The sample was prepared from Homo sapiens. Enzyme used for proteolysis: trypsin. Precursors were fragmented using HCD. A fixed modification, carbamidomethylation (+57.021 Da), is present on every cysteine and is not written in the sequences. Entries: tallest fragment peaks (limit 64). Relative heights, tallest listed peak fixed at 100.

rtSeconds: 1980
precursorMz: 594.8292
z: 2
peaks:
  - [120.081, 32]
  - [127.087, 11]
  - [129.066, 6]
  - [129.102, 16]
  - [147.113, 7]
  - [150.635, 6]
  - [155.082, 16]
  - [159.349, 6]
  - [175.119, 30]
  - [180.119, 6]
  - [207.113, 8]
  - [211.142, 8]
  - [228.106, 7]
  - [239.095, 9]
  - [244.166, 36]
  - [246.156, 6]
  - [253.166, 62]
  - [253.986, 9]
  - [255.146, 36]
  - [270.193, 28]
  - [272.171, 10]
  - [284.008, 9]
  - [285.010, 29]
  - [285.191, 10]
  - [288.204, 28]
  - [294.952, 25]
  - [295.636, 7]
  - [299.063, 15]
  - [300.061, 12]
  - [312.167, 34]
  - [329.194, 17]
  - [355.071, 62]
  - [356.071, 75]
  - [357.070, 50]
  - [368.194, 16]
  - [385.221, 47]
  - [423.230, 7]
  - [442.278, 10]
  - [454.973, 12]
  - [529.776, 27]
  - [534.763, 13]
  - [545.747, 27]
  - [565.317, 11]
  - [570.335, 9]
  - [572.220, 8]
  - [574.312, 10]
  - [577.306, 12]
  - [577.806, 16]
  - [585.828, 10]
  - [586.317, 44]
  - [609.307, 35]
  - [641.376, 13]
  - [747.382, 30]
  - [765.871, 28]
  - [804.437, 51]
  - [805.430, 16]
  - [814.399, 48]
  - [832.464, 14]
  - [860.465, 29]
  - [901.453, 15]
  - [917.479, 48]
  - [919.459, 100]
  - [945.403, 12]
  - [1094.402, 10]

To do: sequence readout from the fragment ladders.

Precursor record: m/z 594.8292 | charge 2+ | neutral mass 1187.644 Da.

y ions: C-terminus first, starting mass water plus a proton (19.018):
y1 175.119: +156.101 = R
y2 272.171: +97.052 = P
y3 329.194: +57.023 = G
y4 442.278: +113.084 = L/I
y5 570.335: +128.057 = Q
y6 641.376: +71.041 = A
y7 804.437: +163.061 = Y
y8 919.459: +115.022 = D
The gap from the last y ion to the whole peptide (MH+) is 269.19, which corresponds to a gap, perhaps L/I + R

b ladder, starting at 1.007 for a proton, read from the N-terminus:
b2 270.193: +269.186 = a gap, perhaps L/I + R
b3 385.221: +115.028 = D
b(n) 747.382: +362.161 = an open gap
b(n) 860.465: +113.083 = L/I
b(n) 917.479: +57.014 = G
Last b ion to MH+ minus water: 253.16 = a gap, perhaps P + R

These steps get as far as {269.186}DYAQLGPR, leaving the gaps open. Mass does not tell L from I, so L stands for either.

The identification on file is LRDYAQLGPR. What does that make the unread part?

- LR: calculated 269.185, observed 269.186
Calculated mass 1187.641 Da; observed 1187.644 Da.

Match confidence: confident
Fragment matches: 127.087 -> int GP-CO, 155.082 -> int GP, 175.119 -> y1+, 253.166 -> b2-NH3+, 255.146 -> y2-NH3+, 270.193 -> b2+, 272.171 -> y2+, 312.167 -> y3-NH3+, 329.194 -> y3+, 368.194 -> b3-NH3+, 385.221 -> b3+, 442.278 -> y4+, 529.776 -> y9-NH3++, 570.335 -> y5+, 585.828 -> prec-H2O++, 586.317 -> prec-NH3++, 641.376 -> y6+, 747.382 -> b6+, 804.437 -> y7+, 832.464 -> a7+, 860.465 -> b7+, 901.453 -> y8-H2O+, 917.479 -> b8+, 919.459 -> y8+